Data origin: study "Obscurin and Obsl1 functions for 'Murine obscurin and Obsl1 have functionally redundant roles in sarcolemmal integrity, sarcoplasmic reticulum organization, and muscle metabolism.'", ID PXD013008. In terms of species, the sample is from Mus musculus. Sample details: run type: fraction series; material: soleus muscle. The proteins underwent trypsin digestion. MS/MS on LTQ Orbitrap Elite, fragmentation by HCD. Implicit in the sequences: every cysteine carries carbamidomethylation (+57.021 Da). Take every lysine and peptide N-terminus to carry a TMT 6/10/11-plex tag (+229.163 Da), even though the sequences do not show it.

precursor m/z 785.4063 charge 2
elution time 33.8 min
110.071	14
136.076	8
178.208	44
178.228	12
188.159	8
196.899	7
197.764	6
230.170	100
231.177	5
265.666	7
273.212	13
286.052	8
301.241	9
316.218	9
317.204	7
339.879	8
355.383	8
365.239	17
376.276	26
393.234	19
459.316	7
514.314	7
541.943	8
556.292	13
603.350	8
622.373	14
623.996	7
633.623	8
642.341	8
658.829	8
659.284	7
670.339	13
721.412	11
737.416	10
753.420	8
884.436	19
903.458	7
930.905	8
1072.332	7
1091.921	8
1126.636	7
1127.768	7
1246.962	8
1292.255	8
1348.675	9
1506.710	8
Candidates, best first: {"YYNVDYM(+15.99)K": "99%"}
Molecular formula: C67[13C]8H110N12[15N]2O20S
Bonds covered: 5 of 7
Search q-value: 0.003
Species: Mus musculus
Observed mass: 1568.798 Da
Peak labels: imm Y at 136.08, whole tag at 230.17, a1 at 365.24, y1 at 376.28, b1 at 393.23, y2-CH4SO at 459.32, b2 at 556.29, y3-CH4SO at 622.37, a3 at 642.34, b3 at 670.34, b5 at 884.44